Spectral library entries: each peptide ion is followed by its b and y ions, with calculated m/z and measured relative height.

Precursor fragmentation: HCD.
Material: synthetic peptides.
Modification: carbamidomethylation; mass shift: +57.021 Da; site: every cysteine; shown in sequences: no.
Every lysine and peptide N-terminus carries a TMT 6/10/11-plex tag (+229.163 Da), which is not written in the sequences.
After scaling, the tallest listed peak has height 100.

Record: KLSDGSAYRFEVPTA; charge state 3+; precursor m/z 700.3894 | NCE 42
[
191.10;47 = y(2)
288.16;59 = y(3)
294.22;35 = b(1)++
350.76;18 = b(2)++
394.28;19 = b(3)++
451.79;100 = b(4)++
480.30;17 = b(5)++
523.82;58 = b(6)++
559.33;73 = b(7)++
587.43;30 = b(1)
640.87;26 = b(8)++
700.51;3 = b(2)
718.92;9 = b(9)++
792.45;6 = b(10)++
819.44;4 = y(7)
856.97;18 = b(11)++
902.57;18 = b(4)
982.50;3 = y(8)
1046.62;7 = b(6)
1053.54;3 = y(9)
1117.66;7 = b(7)
1140.57;3 = y(10)
1197.59;26 = y(11)
1280.73;3 = b(8)
1399.65;6 = y(13)
1512.73;5 = y(14)
]

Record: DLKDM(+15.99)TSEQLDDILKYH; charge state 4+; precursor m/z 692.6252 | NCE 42
[
156.08;100 = y(1)
319.14;25 = y(2)
338.70;4 = y(3)++
345.20;22 = b(1)
395.24;8 = y(4)++
408.27;19 = b(3)++
451.79;34 = y(5)++
458.28;6 = b(2)
465.79;78 = b(4)++
509.30;3 = y(6)++
539.30;14 = b(5)++
589.83;8 = b(6)++
633.34;9 = b(7)++
676.40;23 = y(3)
697.87;14 = b(8)++
761.89;9 = b(9)++
789.48;16 = y(4)
875.95;2 = b(11)++
930.57;4 = b(4)
933.46;5 = b(12)++
1017.59;3 = y(6)
1132.62;4 = y(7)
]

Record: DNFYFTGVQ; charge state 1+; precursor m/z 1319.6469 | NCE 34
[
147.08;8 = y(1)
246.14;2 = y(2)
345.20;38 = b(1)
459.24;58 = b(2)
606.31;93 = b(3)
769.37;100 = b(4)
916.44;57 = b(5)
1017.49;25 = b(6)
1074.51;44 = b(7)
1173.58;14 = b(8)
]